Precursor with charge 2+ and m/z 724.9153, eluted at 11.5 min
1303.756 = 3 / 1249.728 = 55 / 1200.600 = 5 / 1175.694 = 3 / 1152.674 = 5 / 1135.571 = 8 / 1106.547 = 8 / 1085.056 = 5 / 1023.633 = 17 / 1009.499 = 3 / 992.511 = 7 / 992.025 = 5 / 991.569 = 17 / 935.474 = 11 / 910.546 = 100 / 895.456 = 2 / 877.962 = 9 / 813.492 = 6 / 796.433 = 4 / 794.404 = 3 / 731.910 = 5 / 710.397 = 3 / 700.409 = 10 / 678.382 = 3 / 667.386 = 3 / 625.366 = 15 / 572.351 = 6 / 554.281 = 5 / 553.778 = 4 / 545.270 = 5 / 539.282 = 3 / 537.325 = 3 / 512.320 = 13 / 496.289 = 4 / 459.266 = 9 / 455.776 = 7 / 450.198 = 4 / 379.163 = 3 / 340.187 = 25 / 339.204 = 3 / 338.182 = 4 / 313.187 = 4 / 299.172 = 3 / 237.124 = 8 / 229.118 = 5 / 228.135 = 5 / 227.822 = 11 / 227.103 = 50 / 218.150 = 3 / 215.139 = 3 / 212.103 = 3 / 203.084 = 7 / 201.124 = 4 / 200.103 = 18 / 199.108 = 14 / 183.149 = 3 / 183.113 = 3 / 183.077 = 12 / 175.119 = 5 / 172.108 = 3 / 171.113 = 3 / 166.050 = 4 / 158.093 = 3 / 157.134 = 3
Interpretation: AQPELPIQIGGGIR
Confidence: 99%
Calculated mass: 1447.8147 Da | Error: +0.9 ppm | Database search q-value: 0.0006 | Measured neutral mass: 1447.816 Da
Assigned peaks: 158.093 is y1-NH3, 171.113 is internal IG, 172.108 is a2, 175.119 is y1, 183.077 is b2-NH3, 199.108 is internal PE-CO, 200.103 is b2, 227.103 is internal PE, 228.135 is internal IGG, 299.172 is internal QIG, 339.204 is internal PIQ, 340.187 is internal PEL, 455.776 is y9++, 459.266 is y5, 512.320 is y10++, 539.282 is b5, 572.351 is y6, 625.366 is y12++, 678.382 is internal PELPIQ, 700.409 is y7, 813.492 is y8, 910.546 is y9, 1023.633 is y10, 1152.674 is y11, 1249.728 is y12

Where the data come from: Proteins were proteolysed with trypsin. The instrument in this experiment was Orbitrap Exploris 240.